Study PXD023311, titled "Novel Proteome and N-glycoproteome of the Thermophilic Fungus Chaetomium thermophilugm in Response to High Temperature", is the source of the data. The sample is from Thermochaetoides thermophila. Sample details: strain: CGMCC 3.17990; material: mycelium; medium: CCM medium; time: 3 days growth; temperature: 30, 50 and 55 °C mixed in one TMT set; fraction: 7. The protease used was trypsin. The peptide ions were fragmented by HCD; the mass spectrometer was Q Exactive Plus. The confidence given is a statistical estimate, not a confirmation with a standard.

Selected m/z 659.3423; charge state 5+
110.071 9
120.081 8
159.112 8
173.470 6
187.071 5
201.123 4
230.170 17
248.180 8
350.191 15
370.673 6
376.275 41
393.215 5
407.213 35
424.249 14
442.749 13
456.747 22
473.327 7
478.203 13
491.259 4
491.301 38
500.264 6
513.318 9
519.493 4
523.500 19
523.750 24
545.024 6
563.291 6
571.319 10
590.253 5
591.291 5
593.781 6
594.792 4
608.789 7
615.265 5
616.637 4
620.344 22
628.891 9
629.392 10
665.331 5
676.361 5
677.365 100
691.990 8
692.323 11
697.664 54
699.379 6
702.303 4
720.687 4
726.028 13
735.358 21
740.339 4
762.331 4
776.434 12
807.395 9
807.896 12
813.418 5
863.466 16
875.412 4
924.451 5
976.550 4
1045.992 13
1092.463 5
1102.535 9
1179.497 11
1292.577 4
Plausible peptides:
  (tmt)-GHFQNVSGC(cam)LFHPHQDLILSVGEDK(tmt), confident
Modifications: a TMT 6/10/11-plex tag on the N-terminus, carbamidomethylation on C9 and a TMT 6/10/11-plex tag on K25
Calculated mass: 3291.6865 Da
Mass error: -3.4 ppm
Protein: Coatomer subunit alpha (CTHT_0049000, G0SB59)
Assigned peaks: 110.07 -> Imm-H, 120.08 -> Imm-F, 187.07 -> int(GE), 201.12 -> int(LS), 230.17 -> tag ion, 350.19 -> b4 2+, 376.28 -> y1, 407.21 -> b5 2+, 424.25 -> b2, 456.75 -> b6 2+, 478.20 -> int(PHQD), 491.26 -> b7-H2O 2+, 491.30 -> y2, 500.26 -> b7 2+, 571.32 -> b3, 591.29 -> int(PHQDL), 608.79 -> b9 2+, 616.64 -> b14 3+, 620.34 -> y3, 665.33 -> b10 2+, 677.37 -> y4, 697.66 -> b16 3+, 699.38 -> b4, 735.36 -> b17 3+, 776.43 -> y5, 807.40 -> b12 2+, 807.90 -> b12 2+ isotope, 813.42 -> b5, 863.47 -> y6, 924.45 -> b14 2+, 976.55 -> y7, 1045.99 -> b16 2+, 1102.54 -> b17 2+